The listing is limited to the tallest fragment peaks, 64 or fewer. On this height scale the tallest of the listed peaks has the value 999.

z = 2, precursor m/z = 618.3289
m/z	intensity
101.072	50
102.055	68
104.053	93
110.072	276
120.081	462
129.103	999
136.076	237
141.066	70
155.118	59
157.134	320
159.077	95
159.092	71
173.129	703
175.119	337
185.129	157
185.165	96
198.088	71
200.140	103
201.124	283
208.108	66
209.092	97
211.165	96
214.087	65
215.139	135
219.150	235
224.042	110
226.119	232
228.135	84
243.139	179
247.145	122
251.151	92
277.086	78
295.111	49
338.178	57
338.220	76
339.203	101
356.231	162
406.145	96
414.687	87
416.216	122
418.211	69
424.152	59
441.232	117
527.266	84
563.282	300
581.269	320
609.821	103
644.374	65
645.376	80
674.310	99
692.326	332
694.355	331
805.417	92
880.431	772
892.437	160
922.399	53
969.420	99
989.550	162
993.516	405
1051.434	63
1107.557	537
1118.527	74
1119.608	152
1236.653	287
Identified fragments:
imm. Q: 101.07
imm. Y: 136.08
imm. W: 159.09
y(1): 175.12
b(2)-NH3: 226.12
b(3)-H2O: 338.22
b(3)-NH3: 339.20
b(3): 356.23
y(3): 418.21
y(4): 581.27
parent-NH3++: 609.82
y(5): 694.36
y(6): 880.43
y(7): 993.52
y(8): 1107.56
Match: KNIWIYQDR - 0.99
Molecular formula: C57H86N16O15; Precursor error: -2.1 ppm; Intensity explained: 32%; Cleavages seen: 7 of 8; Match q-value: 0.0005; Source protein: Putative adenine deaminase YerA (yerA, O34909); Neutral mass: 1234.643 Da; Residues whose order the peaks leave open: Q7-D8

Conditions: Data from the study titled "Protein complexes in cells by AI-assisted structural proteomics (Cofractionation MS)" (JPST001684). Source species: Bacillus subtilis subsp. subtilis str. 168. Proteins were digested with trypsin. What were the spectra measured on? Q Exactive.